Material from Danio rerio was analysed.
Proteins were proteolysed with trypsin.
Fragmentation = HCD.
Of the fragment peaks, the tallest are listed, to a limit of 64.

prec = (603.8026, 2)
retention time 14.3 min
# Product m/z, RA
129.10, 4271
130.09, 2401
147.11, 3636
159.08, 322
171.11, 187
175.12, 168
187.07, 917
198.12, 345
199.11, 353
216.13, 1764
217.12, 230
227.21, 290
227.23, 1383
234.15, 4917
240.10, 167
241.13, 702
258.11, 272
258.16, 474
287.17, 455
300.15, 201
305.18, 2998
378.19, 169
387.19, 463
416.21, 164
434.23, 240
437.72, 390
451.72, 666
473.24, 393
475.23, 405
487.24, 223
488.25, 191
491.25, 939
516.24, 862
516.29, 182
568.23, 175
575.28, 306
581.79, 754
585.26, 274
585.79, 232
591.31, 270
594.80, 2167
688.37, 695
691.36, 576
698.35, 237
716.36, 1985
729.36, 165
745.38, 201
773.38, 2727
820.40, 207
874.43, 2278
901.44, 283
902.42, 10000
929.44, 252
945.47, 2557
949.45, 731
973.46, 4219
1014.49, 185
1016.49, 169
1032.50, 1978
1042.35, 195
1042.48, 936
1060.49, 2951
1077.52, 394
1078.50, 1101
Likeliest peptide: TREESLGEASK, probability 99%
Mods: none | Backbone bonds with an ion: 8 of 10 | Organism: Danio rerio | Stretches of unproven order: T1-R2, S5-L6
Peaks accounted for: 902.42 -> b8; 234.15 -> y2; 129.10 -> y1-H2O; 973.46 -> b9; 147.11 -> y1; 305.18 -> y3; 1060.49 -> b10; 773.38 -> b7; 945.47 -> a9; 130.09 -> y1-NH3; 874.43 -> a8; 594.80 -> precursor-H2O++; 716.36 -> b6; 1032.50 -> a10; 216.13 -> y2-H2O; 491.25 -> y5; 1042.48 -> b10-H2O; 187.07 -> internal GE; 516.24 -> b4; 949.45 -> y9; 241.13 -> b2-NH3; 688.37 -> a6; 451.72 -> b8++; 691.36 -> y7; 258.16 -> b2; 287.17 -> y3-H2O; 475.23 -> y9++; 473.24 -> y5-H2O; 159.08 -> internal AS; 585.26 -> b5-H2O; 258.11 -> internal GEA; 434.23 -> y4; 698.35 -> b6-H2O; 217.12 -> y2-NH3; 487.24 -> b9++; 820.40 -> y8; 745.38 -> a7; 300.15 -> internal LGE; 488.25 -> a4; 171.11 -> internal LG; 378.19 -> b7-H2O++; 240.10 -> internal GEA-H2O; 416.21 -> y4-H2O